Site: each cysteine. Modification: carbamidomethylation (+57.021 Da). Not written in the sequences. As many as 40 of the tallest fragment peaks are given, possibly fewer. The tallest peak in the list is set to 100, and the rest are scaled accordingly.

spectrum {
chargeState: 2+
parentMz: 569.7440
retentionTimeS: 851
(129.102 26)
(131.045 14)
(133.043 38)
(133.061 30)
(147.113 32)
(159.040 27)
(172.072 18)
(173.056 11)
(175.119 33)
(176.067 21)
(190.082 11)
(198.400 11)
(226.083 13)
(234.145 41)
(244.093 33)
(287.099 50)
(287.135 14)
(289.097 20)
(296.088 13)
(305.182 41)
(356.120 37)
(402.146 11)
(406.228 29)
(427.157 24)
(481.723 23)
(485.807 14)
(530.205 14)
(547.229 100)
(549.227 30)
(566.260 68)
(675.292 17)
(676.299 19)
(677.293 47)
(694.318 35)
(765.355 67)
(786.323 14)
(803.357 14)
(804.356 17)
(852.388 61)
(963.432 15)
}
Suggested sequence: (+43.01)-DQSAQCTASK
Est. probability: 99%
Monoisotopic mass: 1137.4721 Da
Precursor mass error: +1.2 ppm
Backbone bonds with an ion: 9 of 9
Source protein: E3 ubiquitin-protein ligase HUWE1 (HUWE1, Q7Z6Z7)
Location: 2716-2725
Organism: Homo sapiens
Observed mass: 1137.473 Da
Ion assignments:
y1-H2O+	129.102
a1+	131.045
imm. C(cam)	133.043
y1+	147.113
b1+	159.040
y2+	234.145
b2+	287.099
int(QSA)	287.135
int(QC)	289.097
y3+	305.182
b3-H2O+	356.120
y4+	406.228
b4-H2O+	427.157
y9-H2O++	481.723
y5+	566.260
y6-NH3+	677.293
y6+	694.318
y7+	765.355
y8+	852.388

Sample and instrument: Species sampled: Homo sapiens. Experimental condition: clinical group: histologically normal; time: adult; material: monocytes; extract: basic reversed-phase peptide fractionation; method: basic reversed-phase fractionation, LTQ Orbitrap Elite; fraction: 22. The proteins were cleaved with trypsin. The data were collected using HCD fragmentation.